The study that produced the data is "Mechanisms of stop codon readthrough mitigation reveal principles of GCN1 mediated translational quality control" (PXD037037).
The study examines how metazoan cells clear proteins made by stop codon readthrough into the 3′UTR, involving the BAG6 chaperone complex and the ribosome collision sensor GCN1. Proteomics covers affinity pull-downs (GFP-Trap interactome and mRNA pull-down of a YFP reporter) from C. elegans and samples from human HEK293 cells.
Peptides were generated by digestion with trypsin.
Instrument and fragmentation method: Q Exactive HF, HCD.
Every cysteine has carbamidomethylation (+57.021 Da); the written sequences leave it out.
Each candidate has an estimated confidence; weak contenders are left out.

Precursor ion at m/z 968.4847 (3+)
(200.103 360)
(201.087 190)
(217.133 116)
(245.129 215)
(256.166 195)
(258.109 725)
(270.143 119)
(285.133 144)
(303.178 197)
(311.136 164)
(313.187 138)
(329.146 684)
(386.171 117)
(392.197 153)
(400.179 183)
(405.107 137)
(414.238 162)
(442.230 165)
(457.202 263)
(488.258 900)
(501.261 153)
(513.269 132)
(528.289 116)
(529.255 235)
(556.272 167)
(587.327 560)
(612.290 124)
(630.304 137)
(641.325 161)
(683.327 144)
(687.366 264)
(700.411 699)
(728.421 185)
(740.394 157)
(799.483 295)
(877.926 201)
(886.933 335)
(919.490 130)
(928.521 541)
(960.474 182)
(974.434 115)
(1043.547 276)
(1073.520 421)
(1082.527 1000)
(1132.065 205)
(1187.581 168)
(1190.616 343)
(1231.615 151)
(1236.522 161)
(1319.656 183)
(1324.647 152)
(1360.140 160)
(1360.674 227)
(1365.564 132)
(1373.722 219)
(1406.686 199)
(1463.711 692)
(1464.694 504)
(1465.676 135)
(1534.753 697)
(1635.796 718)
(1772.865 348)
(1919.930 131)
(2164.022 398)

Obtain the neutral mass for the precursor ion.
In daltons, 2902.432, from (m/z − 1.00728) × 3.

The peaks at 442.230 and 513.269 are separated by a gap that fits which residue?
The interval measures 71.039 and matches alanine (A), residue mass 71.037.

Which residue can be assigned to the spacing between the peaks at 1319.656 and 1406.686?
A gap of 87.030 fits serine (S), residue mass 87.032.

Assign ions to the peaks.
303.18 is y3 +GAR | 488.26 is y5 +GQ | 587.33 is y6 +V | 700.41 is y7 +L | 799.48 is y8 +V | 928.52 is y9 +E | 1043.55 is y10 +D | 1190.62 is y11 +F | 1319.66 is y12 +E | 1406.69 is y13 +S | 1463.71 is y14 +G | 1534.75 is y15 +A | 1635.80 is y16 +T | 1772.87 is y17 +H | 886.93 is y17++ | 1919.93 is y18 +F | 960.47 is y18++ | 2164.02 is y20 +PF | 1082.53 is y20++ | 1132.07 is y21++ +V | 1231.62 is y23++ +AQ | 1324.65 is y25++ +GE | 256.17 is b3 +AIA | 313.19 is b4 +G | 442.23 is b5 +E | 513.27 is b6 +A | 641.33 is b7 +Q | 740.39 is b8 +V | 877.93 is y17-H2O++ | 1073.52 is y20-H2O++ | 1187.58 is y22-NH3++ | 414.24 is a5 | 200.10 is int(AQ) | 201.09 is int(EA) | 217.13 is int(PF-CO) | 245.13 is int(PF) | 258.11 is int(AGE) | 285.13 is int(FH) | 311.14 is int(EAQ-H2O) | 329.15 is int(EAQ) | 392.20 is int(PFF) | 529.26 is int(PFFH) | 630.30 is int(PFFHT)

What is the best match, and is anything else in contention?
AIAGEAQVPFFHTAGSEFDEVLVGQGAR
Conf.: 99%

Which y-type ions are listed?
y3, y5, y6, y7, y8, y9, y10, y11, y12, y13, y14, y15, y16, y17, y18, y20, y21, y23 and y25.

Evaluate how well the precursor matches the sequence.
That is an error of +2.5 ppm, since the calculated m/z is 968.4823.

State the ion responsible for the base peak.
The annotation at m/z 1082.527 is y20++, which stands for the last 20 residues (PFFHTAGSEFDEVLVGQGAR), charge 2+.